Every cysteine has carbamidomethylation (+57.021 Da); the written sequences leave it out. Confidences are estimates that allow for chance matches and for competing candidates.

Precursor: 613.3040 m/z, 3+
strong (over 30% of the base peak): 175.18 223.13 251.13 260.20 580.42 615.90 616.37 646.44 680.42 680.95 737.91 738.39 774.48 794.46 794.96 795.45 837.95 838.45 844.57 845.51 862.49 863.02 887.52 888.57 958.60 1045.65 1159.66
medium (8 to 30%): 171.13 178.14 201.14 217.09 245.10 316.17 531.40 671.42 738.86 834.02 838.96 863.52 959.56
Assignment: YSLDEANSALQDLKDR
Probability correct: 99%
Modified residues: none
Calculated mass: 1836.8854 Da
Mass error: +2.6 ppm
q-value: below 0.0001
Residues whose order the peaks leave open: L13-D15
Fragment ions: a2 223.13, y13++ 737.91, y14++ 794.46, b2 251.13, y7 887.52, y15++ 837.95, y11++ 615.90, y12++ 680.42, y6 774.48, y8 958.60, y10 1159.66, y10++ 580.42, y9 1045.65, y5 646.44, y1 175.18, y7 13C 888.57, y8 13C 959.56, y12-H2O++ 671.42, y4 531.40

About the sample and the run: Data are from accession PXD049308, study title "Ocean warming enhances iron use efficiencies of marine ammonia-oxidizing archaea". Sample from Nitrosopumilus maritimus SCM1. The study asks how growth temperature and iron availability interact to shape iron requirements and iron use efficiency in the marine ammonia-oxidizing archaeon Nitrosopumilus maritimus SCM1. Cultures were grown at 23, 27 and 32 °C under low-iron (250 nM) and high-iron (1.25 µM) conditions, and whole-cell proteomes were compared. Recorded for this sample: strain: SCM1; material: whole cells; medium: trace metal clean medium with 1 mM ammonia. The proteins had been digested by trypsin. Source instrument: Orbitrap Fusion. MS2 resolution: low (0.5 m/z tolerance).